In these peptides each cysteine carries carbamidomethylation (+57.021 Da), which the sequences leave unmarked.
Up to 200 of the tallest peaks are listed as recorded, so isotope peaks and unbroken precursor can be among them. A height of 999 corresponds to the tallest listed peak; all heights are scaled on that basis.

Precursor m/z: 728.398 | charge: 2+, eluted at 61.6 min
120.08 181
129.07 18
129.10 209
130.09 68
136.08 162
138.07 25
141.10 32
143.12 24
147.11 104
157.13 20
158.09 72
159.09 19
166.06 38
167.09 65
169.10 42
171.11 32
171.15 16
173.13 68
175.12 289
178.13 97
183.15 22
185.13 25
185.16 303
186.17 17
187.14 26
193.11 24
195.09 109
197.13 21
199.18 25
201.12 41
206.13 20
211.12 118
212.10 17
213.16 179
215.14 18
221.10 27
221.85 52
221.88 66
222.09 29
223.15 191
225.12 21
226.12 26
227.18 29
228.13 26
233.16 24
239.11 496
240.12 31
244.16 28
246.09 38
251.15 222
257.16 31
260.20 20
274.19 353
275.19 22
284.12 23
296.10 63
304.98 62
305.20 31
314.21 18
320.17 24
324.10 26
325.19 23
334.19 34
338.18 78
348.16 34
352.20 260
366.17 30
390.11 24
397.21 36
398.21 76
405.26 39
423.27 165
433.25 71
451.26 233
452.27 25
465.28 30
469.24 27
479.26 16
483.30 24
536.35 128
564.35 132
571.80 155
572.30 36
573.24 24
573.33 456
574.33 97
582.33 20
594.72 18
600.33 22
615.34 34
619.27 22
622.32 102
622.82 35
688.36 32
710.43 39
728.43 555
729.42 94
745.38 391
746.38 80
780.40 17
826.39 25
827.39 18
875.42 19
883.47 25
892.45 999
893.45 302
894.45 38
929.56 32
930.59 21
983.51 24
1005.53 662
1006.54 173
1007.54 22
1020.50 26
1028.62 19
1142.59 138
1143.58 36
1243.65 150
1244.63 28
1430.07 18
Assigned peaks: 120.08 imm. F, 143.12 internal GL-CO, 158.09 y1-NH3, 171.11 internal GL, 173.13 internal VT-CO, 175.12 y1, 185.16 a2, 186.17 a2 M+1, 201.12 internal VT, 211.12 internal TH-CO, 213.16 b2, 221.10 internal TH-H2O, 223.15 internal HL-CO, 239.11 internal TH, 240.12 internal TH M+1, 251.15 internal HL, 257.16 y2-NH3, 274.19 y2, 275.19 y2 M+1, 314.21 b3, 320.17 internal VTH-H2O, 334.19 internal THL-H2O, 338.18 internal VTH, 352.20 internal THL, 423.27 a4, 433.25 b4-H2O, 451.26 b4, 536.35 a5, 564.35 b5, 571.80 y10++, 572.30 y10++ M+1, 573.33 y5, 574.33 y5 M+1, 622.32 y11++, 622.82 y11++ M+1, 688.36 y6, 745.38 y7, 875.42 y8-NH3, 883.47 b8, 892.45 y8, 893.45 y8 M+1, 894.45 y8 M+2, 1005.53 y9, 1006.54 y9 M+1, 1007.54 y9 M+2, 1142.59 y10, 1243.65 y11
Candidates, best first:
- LVTHLFGDGLEVR: 99%
Modified residues: none; Molecular formula: C66H106N18O19; Calculated monoisotopic mass: 1454.7882 Da; Intensity explained: 70%; Cleavages seen: 9 of 12; From protein: Phenylalanine--tRNA ligase, mitochondrial (Fars2, Q99M01); Residues: 250-262; Organism: Mus musculus; Observed mass: 1454.781 Da

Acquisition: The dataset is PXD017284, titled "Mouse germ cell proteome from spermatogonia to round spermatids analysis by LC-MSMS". Biological source: Mus musculus. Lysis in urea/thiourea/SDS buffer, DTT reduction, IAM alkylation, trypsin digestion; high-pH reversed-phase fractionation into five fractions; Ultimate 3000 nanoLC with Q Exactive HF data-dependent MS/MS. The sample: material: male germ cells; fraction: fraction 4. The proteins were cleaved with trypsin. Tandem mass spectra were obtained on Q Exactive HF by means of HCD fragmentation.